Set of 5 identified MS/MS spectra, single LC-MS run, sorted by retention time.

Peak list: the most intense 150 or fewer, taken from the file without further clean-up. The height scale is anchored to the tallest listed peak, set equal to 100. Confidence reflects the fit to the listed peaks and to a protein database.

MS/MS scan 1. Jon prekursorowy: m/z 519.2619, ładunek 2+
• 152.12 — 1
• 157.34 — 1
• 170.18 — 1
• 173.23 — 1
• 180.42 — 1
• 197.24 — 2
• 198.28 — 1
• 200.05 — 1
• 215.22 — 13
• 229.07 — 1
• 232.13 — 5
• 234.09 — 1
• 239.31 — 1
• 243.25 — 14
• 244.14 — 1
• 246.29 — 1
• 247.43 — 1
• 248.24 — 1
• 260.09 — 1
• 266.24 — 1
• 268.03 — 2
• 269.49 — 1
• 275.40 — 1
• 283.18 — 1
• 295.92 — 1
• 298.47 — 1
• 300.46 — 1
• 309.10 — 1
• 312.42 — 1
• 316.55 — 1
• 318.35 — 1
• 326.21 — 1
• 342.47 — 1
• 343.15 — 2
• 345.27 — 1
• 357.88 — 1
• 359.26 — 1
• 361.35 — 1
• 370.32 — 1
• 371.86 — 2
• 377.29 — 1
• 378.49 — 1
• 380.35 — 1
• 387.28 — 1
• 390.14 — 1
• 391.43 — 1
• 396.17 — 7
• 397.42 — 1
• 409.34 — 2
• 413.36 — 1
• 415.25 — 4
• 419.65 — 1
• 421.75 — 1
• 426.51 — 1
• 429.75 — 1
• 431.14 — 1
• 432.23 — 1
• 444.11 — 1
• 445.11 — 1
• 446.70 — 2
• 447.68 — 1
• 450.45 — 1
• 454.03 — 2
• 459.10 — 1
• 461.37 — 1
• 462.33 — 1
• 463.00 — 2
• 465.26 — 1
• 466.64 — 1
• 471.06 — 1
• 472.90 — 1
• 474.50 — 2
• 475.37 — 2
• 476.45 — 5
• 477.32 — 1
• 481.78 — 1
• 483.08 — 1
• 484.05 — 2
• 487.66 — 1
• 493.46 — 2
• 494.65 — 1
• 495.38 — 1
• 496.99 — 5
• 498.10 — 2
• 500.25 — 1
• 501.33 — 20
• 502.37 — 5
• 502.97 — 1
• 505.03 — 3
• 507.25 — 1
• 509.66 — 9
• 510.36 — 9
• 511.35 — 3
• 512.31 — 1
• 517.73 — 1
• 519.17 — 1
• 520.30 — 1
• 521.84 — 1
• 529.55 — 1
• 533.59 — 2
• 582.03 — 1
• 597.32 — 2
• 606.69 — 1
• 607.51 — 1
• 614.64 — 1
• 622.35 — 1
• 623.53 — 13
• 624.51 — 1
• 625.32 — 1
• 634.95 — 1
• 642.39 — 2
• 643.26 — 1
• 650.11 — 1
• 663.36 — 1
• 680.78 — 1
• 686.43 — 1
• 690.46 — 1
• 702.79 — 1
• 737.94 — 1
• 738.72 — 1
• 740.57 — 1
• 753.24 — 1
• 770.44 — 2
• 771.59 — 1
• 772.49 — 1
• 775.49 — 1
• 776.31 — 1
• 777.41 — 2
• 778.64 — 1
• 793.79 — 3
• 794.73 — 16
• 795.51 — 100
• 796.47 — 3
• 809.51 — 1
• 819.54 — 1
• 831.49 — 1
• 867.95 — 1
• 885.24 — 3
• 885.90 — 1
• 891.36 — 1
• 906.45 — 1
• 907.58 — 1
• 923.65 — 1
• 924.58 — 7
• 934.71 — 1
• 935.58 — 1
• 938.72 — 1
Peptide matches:
* LEGDNIQDK[+6.0201]: 99%
Matched peaks:
  215.22 a2
  243.25 b2
  396.17 y3
  415.25 b4
  463.00 y8++
  501.33 a5
  510.36 p-H2O++
  623.53 y5
  624.51 y5 13C
  770.44 b7
  771.59 b7 13C
  795.51 y7
  796.47 y7 13C
  924.58 y8

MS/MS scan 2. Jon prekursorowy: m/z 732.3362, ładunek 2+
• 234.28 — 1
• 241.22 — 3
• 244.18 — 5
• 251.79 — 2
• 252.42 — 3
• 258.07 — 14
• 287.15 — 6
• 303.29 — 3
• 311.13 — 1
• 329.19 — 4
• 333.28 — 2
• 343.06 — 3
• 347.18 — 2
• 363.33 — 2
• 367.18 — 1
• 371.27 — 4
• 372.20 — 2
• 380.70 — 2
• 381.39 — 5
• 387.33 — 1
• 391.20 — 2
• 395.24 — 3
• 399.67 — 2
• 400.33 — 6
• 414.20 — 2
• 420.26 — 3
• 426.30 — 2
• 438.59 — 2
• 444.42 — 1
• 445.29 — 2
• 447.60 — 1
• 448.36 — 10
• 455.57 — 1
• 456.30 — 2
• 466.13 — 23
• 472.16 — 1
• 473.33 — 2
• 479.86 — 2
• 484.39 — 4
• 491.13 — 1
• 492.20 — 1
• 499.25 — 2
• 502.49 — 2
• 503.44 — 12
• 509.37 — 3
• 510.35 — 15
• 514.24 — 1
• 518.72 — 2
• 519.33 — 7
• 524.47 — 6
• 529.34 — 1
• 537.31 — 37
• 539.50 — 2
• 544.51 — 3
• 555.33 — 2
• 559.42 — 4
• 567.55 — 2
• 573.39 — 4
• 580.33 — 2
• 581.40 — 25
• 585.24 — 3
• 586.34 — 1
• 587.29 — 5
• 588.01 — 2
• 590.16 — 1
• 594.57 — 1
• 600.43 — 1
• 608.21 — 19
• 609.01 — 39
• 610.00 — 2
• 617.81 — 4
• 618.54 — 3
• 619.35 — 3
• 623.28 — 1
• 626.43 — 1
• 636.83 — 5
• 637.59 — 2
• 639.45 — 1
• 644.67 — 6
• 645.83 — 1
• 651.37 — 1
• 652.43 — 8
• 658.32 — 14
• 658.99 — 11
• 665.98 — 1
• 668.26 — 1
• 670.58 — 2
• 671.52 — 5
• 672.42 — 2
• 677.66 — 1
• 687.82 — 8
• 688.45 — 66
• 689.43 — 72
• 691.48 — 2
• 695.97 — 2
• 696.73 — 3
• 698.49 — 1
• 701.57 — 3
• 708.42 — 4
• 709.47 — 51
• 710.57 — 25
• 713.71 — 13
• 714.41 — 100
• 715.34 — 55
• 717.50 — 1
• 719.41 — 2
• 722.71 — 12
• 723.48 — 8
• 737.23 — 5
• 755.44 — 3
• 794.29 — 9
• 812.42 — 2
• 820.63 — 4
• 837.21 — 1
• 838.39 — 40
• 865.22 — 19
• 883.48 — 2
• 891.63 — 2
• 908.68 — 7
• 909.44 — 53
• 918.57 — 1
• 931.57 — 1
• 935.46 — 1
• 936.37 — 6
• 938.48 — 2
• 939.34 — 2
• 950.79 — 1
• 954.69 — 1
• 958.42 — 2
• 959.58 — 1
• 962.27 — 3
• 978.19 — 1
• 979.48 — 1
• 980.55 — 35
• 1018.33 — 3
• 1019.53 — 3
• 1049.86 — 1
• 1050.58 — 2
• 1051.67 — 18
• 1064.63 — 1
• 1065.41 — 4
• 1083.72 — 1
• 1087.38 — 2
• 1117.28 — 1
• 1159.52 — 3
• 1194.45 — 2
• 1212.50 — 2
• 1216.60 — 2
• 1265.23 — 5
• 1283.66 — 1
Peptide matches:
* EPGEAAAEGAAEEAR[+6.0201]: 99%
Matched peaks:
  363.33 y3-H2O
  381.39 y3
  395.24 b4-H2O
  466.13 b5-H2O
  484.39 b5
  510.35 y4
  537.31 b6-H2O
  581.40 y5
  608.21 b7-H2O
  652.43 y6
  658.99 y14-H2O++
  709.47 y7
  710.57 y7 13C
  755.44 b8
  794.29 b9-H2O
  838.39 y8
  883.48 b10
  909.44 y9
  980.55 y10
  1051.67 y11

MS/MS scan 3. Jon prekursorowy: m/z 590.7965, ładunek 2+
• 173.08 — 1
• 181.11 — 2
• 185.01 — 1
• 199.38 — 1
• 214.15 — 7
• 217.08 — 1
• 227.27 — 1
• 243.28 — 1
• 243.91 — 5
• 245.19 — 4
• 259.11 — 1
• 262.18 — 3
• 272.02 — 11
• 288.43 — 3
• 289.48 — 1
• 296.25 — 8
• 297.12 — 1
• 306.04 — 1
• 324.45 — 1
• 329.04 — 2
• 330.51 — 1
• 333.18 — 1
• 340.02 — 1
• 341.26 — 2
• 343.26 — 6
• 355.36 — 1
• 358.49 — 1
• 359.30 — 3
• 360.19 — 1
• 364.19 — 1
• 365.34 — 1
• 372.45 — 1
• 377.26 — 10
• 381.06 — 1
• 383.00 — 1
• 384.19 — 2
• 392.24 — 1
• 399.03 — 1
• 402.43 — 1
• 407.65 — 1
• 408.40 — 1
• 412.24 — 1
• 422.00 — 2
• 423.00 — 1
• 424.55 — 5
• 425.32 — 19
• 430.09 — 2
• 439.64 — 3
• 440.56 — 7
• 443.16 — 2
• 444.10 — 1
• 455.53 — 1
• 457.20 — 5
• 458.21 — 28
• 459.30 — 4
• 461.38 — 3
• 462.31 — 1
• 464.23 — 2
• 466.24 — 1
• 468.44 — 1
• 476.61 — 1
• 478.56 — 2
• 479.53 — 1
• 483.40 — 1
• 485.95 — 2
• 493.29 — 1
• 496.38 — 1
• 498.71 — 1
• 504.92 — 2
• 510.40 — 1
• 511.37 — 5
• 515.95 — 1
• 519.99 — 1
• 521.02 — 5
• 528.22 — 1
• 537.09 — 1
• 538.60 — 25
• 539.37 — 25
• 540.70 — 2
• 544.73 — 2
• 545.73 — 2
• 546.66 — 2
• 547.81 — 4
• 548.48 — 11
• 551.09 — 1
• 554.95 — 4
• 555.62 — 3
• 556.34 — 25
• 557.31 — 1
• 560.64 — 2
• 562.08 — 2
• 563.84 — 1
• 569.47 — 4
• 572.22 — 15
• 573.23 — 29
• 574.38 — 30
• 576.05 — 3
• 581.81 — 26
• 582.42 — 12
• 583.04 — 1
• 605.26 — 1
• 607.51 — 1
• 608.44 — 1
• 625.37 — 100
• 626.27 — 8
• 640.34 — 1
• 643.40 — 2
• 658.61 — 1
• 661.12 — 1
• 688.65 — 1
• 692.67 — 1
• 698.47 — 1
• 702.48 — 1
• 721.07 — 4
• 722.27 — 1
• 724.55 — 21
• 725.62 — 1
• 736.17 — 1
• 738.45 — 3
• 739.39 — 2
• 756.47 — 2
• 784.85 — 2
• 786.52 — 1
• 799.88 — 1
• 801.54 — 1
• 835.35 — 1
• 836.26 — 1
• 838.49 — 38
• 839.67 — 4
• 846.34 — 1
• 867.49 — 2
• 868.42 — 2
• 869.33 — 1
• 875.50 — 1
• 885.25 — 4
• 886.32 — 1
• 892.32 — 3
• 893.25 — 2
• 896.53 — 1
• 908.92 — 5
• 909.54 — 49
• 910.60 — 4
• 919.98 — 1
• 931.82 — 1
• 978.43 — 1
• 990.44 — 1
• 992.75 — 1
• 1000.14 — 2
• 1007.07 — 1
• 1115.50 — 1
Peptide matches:
* DGVANVSIEDR[+6.0201]: 99%
Matched peaks:
  272.02 b3
  296.25 y2
  343.26 b4
  425.32 y3
  457.20 b5
  539.37 b6-NH3
  556.34 b6
  557.31 b6 13C
  581.81 p-H2O++
  625.37 y5
  643.40 b7
  724.55 y6
  725.62 y6 13C
  738.45 b8-H2O
  838.49 y7
  839.67 y7 13C
  868.42 b9-NH3
  869.33 b9-NH3 13C
  909.54 y8
  910.60 y8 13C

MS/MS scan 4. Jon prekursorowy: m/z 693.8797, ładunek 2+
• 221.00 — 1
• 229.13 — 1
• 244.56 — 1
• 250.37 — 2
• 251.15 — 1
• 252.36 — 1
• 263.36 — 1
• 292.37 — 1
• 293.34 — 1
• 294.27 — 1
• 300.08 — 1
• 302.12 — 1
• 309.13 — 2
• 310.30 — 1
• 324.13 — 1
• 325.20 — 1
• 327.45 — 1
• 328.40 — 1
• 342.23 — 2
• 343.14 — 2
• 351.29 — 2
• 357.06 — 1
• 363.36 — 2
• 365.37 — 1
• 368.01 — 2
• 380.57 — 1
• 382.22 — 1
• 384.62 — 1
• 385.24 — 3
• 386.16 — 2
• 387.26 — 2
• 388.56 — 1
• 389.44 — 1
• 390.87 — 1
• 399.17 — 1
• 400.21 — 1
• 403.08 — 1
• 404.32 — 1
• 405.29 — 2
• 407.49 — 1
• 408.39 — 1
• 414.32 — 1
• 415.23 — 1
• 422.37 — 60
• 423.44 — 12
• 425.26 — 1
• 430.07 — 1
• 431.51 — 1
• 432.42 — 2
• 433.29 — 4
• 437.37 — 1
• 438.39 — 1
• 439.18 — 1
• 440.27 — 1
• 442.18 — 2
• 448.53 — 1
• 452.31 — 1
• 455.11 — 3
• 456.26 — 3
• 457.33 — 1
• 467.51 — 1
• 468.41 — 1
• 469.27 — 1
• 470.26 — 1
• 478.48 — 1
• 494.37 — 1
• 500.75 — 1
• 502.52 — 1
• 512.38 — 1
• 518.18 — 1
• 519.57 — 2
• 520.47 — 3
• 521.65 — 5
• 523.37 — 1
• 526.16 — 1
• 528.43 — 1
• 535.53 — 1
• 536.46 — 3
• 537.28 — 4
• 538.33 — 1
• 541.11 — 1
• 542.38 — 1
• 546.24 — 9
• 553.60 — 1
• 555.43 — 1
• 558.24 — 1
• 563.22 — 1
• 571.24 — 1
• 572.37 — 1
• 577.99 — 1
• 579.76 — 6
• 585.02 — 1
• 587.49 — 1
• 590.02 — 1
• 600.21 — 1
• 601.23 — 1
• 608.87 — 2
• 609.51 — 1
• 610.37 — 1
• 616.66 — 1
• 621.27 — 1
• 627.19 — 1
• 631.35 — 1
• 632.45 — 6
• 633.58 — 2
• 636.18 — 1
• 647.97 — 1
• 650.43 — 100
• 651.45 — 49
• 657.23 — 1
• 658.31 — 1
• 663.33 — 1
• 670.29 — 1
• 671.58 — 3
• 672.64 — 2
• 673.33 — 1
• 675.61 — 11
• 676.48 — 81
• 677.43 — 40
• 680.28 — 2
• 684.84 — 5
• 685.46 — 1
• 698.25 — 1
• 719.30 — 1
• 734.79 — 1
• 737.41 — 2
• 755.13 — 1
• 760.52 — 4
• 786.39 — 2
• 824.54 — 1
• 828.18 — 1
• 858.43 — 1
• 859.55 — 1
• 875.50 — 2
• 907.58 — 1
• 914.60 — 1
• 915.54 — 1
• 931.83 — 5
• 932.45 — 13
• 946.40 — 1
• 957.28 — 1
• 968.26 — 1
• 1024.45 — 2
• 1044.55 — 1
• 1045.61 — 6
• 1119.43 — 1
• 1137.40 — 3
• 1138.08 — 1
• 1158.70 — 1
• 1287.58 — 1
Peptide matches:
* EVLLGDAGPGDLPK[+6.0201]: 90%
Matched peaks:
  250.37 y2
  342.23 b3
  455.11 b4
  579.76 y12++
  632.45 y6
  633.58 y6 13C
  671.58 y7-H2O
  680.28 b7-H2O
  684.84 p-H2O++
  760.52 y8
  875.50 y9
  932.45 y10
  1024.45 b11
  1045.61 y11
  1137.40 b12

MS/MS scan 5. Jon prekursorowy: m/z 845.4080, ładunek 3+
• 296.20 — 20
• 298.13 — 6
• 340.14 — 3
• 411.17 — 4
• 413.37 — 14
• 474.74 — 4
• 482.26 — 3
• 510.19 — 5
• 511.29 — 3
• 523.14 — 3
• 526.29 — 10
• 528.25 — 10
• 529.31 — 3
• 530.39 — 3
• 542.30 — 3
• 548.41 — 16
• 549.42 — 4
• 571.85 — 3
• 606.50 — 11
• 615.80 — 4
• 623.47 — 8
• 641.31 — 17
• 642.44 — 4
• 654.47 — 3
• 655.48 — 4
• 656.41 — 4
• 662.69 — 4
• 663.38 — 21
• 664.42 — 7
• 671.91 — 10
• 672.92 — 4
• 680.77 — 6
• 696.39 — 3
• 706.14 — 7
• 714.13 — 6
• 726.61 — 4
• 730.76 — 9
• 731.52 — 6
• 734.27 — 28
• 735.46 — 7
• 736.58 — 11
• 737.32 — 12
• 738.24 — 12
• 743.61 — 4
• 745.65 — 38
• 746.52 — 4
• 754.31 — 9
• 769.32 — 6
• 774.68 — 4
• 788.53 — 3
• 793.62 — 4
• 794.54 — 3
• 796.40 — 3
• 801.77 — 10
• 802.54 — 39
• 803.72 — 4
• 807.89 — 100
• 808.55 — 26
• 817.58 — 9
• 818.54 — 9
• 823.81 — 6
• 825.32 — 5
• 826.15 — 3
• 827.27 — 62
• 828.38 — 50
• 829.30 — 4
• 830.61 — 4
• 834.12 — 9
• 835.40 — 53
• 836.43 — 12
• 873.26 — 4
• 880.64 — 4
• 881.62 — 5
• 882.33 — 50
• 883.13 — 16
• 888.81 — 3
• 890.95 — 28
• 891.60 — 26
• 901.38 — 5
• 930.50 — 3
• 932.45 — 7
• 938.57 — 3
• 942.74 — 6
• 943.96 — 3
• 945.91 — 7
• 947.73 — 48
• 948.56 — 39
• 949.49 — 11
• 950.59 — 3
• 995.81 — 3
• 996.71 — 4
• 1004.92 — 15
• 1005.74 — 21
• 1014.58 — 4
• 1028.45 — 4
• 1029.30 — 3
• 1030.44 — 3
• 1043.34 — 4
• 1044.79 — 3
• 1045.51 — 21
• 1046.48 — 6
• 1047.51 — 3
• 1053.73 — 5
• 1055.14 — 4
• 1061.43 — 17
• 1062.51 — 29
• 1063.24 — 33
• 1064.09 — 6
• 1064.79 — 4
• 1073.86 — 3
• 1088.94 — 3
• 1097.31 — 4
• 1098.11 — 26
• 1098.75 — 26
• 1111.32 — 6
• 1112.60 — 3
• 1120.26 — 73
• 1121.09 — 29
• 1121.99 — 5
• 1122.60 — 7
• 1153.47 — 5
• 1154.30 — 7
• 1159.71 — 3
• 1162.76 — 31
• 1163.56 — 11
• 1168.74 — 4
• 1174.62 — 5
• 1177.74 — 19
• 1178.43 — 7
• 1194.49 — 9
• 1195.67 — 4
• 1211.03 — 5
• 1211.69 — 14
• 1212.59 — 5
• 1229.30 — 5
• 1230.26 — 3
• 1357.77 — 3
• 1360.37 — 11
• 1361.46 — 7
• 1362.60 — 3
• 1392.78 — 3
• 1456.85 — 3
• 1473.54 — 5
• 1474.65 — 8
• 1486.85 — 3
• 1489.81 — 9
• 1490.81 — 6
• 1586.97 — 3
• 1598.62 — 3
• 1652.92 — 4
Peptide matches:
* LPEADDIQYPSMLLLTADHDDR[+6.0201]: 99%
Matched peaks:
  296.20 y2
  340.14 b3
  526.29 b5
  548.41 y4
  549.42 y4 13C
  606.50 b11-H2O++
  641.31 b6
  642.44 b6 13C
  663.38 y5
  664.42 y5 13C
  671.91 b12-H2O++
  734.27 y6
  735.46 y6 13C
  745.65 y13++
  754.31 b7
  807.89 y21+++
  827.27 y14++
  835.40 y7
  836.43 y7 13C
  882.33 b8
  890.95 y15++
  930.50 y8-H2O
  947.73 y16++
  1004.92 y17++
  1045.51 b9
  1046.48 b9 13C
  1061.43 y9
  1062.51 y18++ or b19++
  1098.11 y19++
  1120.26 b20++
  1162.76 y20++
  1174.62 y10
  1177.74 b21++
  1392.78 y12
  1489.81 y13
  1490.81 y13 13C
  1652.92 y14

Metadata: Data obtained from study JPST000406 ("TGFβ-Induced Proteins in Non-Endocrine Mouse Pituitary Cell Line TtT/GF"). The sample under study is from Mus musculus. Conditions of this sample: strain: TtT/GF; material: cultured cells; silac mix: vehicle (light) and TGFβ (heavy); fraction: fraction 1. The enzyme used for digestion was trypsin. Instrument of acquisition: LTQ Orbitrap. Fragment m/z values are accurate only to about 0.5.